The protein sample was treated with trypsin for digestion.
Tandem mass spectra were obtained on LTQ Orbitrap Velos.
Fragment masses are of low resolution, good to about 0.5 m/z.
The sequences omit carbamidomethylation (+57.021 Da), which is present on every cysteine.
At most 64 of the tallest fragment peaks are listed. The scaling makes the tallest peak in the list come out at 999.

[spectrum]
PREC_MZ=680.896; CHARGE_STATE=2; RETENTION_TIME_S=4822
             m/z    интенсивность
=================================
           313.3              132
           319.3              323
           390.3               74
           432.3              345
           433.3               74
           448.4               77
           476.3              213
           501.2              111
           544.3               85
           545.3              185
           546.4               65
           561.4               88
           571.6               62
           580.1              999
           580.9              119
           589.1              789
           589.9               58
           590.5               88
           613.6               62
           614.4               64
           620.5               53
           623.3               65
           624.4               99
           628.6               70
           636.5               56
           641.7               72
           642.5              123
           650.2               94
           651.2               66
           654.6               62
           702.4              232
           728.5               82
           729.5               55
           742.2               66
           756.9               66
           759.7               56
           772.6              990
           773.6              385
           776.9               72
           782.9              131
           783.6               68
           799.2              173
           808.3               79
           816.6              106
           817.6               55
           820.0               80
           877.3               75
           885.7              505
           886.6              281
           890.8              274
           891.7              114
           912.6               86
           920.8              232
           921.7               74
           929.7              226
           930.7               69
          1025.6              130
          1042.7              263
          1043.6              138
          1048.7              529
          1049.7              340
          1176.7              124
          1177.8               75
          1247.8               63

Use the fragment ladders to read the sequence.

The 2+ precursor ion, m/z 680.896, has neutral mass 1359.777 Da.

y series read C-terminus first; origin at water plus a proton (19.018):
y(n) 319.3: +300.3 = a gap, perhaps H + Y, or N + W
y(n) 432.3: +113.0 = L/I
y(n) 545.3: +113.0 = L/I
y(n) 772.6: +227.3 = a gap, perhaps A + R, or K/Q + V, or L/I + N
y(n) 885.7: +113.1 = L/I
y(n) 1048.7: +163.0 = Y
y(n) 1176.7: +128.0 = K/Q
y(n) 1247.8: +71.1 = A
Subtracting the last y ion from MH+: 113.0 = L/I

b series, reading in from the N-terminus, initial value a proton (1.007):
b(n) 313.3: +312.3 = maybe R + R
b(n) 476.3: +163.0 = Y
b(n) 702.4: +226.1 = a gap, perhaps E + P, or L/I + L/I
b(n) 816.6: +114.2 = N
b(n) 929.7: +113.1 = L/I
b(n) 1042.7: +113.0 = L/I
Whole peptide (MH+, less water) minus the last b ion: 300.1 = a gap, perhaps H + Y, or N + W

Joining the ladders at b 702.4 and y 772.6: 113.2 = L/I

That gives LA(K/Q)YLLNLL(300.3 Da); these steps do not settle the rest. L = Leu or Ile.

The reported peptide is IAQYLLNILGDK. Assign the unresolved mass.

GDK accounts for the 300.3 gap (calc. 300.143).
Calculated mass 1359.776 Da; observed 1359.777 Da.

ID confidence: 0.99
Fragment assignments:
580.1,y10-H2O++
772.6,y7
589.1,y10++
1048.7,y9
885.7,y8
773.6,y7 isotope
432.3,y4
1049.7,y9 isotope
319.3,y3
886.6,y8 isotope
1042.7,b9
702.4,b6
929.7,b8
476.3,b4
545.3,y5
1043.6,b9 isotope
313.3,b3
1025.6,b9-NH3
1176.7,y10
642.5,y6-NH3
816.6,b7
624.4,y11++
561.4,a5
912.6,b8-NH3
448.4,a4
1177.8,y10 isotope
433.3,y4 isotope
930.7,b8 isotope
546.4,y5 isotope
1247.8,y11
817.6,b7 isotope